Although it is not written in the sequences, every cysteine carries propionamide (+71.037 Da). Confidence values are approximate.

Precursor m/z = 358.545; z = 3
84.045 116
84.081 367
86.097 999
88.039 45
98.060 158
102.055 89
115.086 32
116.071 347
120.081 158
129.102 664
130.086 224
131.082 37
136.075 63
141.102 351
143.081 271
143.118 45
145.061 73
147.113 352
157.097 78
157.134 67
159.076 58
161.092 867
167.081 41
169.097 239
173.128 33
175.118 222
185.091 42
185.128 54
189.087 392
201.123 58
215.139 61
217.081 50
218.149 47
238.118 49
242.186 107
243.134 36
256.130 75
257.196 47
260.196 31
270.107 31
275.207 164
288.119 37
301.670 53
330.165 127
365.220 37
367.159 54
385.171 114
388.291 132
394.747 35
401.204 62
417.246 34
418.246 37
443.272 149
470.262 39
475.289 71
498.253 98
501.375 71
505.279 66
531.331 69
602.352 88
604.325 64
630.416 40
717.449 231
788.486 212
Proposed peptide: TSPASELLKK
Probability: 0.99
Modified residues: none
Chemical formula: C47H84N12O16
Share of listed intensity explained: 75%
Bonds covered: 8 of 9
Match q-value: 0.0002
Protein: 50S ribosomal protein L11, chloroplastic (PANT1444_LOCUS13919, A0A7S0EY00)
Protein positions: 121-130
Ion assignments:
84.045 116 Imm-E-H2O
84.081 367 Imm-K-NH3
86.097 999 Imm-L/I
88.039 45 ?
98.060 158 ?
102.055 89 Imm-E
115.086 32 ?
116.071 347 ?
120.081 158 ?
129.102 664 y1-H2O
130.086 224 y1-NH3
131.082 37 AS-CO internal
136.075 63 ?
141.102 351 PA-CO internal
143.081 271 ?
143.118 45 ?
145.061 73 ?
147.113 352 y1
157.097 78 SP-CO internal
157.134 67 ?
159.076 58 AS internal
161.092 867 a2
167.081 41 SP-H2O internal
169.097 239 PA internal
173.128 33 ?
175.118 222 ?
185.091 42 SP internal
185.128 54 ?
189.087 392 b2
201.123 58 ?
215.139 61 EL-CO internal
217.081 50 SE internal
218.149 47 ?
238.118 49 SPA-H2O internal
242.186 107 LK internal
243.134 36 EL internal
256.130 75 SPA internal
257.196 47 y2-H2O
260.196 31 ?
270.107 31 ASE-H2O internal
275.207 164 y2
288.119 37 ASE internal
301.670 53 ?
330.165 127 SEL internal
365.220 37 ?
367.159 54 ?
385.171 114 PASE internal
388.291 132 y3
394.747 35 y7++
401.204 62 ASEL internal
417.246 34 ?
418.246 37 ?
443.272 149 y8++
470.262 39 ?
475.289 71 ?
498.253 98 PASEL internal
501.375 71 y4
505.279 66 ?
531.331 69 ?
602.352 88 ?
604.325 64 ?
630.416 40 y5
717.449 231 y6
788.486 212 y7

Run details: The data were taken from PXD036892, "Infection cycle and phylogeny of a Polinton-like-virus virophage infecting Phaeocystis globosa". Sample conditions: method: Q Exactive HF. Proteins were digested with trypsin. The fragments were produced by HCD.